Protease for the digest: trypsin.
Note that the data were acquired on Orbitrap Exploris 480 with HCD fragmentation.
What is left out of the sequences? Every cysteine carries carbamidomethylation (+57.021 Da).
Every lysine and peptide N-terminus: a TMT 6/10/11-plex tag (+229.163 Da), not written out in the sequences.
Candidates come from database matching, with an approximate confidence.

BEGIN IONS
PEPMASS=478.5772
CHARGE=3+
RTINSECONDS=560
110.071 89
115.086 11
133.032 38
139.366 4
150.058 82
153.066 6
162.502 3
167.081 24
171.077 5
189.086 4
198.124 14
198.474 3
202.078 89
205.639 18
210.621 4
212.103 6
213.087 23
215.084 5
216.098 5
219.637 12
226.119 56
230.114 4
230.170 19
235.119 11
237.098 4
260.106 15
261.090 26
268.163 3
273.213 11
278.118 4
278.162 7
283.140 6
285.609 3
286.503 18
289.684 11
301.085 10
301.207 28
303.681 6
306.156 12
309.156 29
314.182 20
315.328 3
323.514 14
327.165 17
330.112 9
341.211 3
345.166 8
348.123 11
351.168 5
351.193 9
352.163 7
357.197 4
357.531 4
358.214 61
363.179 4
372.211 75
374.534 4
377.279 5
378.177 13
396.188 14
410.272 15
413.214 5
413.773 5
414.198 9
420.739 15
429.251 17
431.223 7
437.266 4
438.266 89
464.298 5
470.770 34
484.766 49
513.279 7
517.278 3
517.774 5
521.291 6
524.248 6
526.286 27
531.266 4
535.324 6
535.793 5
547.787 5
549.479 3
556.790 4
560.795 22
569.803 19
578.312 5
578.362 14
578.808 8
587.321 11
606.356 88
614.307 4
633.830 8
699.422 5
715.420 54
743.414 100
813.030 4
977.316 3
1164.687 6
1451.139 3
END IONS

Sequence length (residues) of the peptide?
11 residues long.

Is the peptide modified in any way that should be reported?
Nope.

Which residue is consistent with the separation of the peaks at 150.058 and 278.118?
Peak-to-peak difference 128.060; matches glutamine (Q), residue mass 128.059.

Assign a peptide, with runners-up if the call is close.
AHPAHPQTSQM (very strong, 99%)

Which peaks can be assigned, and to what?
H immonium at 110.071; y1 at 150.058; int TS-H2O at 171.077; int TS at 189.086; int PQ-CO at 198.124; int QT-H2O at 212.103; int SQ at 216.098; b2²⁺ at 219.637; int PQ at 226.119; int QT at 230.114; cleaved tag at 230.170; int HP at 235.119; y2-H2O at 260.106; y2-NH3 at 261.090; b3²⁺ at 268.163; a1 at 273.213; y2 at 278.118; b1 at 301.207; b4²⁺ at 303.681; int HPA at 306.156; int PQT-H2O at 309.156; int PQT at 327.165; y3-NH3 at 348.123; int HPQ at 363.179; b5²⁺ at 372.211; a2 at 410.272; int PQTS at 414.198; b6²⁺ at 420.739; b2 at 438.266; b7²⁺ at 484.766; b8-H2O²⁺ at 526.286; int PAHPQ at 531.266; b3 at 535.324; b9-H2O²⁺ at 569.803; a4 at 578.362; b9²⁺ at 578.808; b4 at 606.356; b10-H2O²⁺ at 633.830; a5 at 715.420; b5 at 743.414

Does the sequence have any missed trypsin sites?
No.

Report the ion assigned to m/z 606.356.
The peak at m/z 606.356 is the ion b4, which here means the first 4 residues (AHPA), charge 1+.

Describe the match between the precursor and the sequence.
The m/z should be 478.5768 in theory, so the error is +0.9 ppm.

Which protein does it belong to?
Aldehyde dehydrogenase (NADP(+)) (EG352_03675, A0AAD0YUL6, Chryseobacterium indologenes), residues 148 to 158.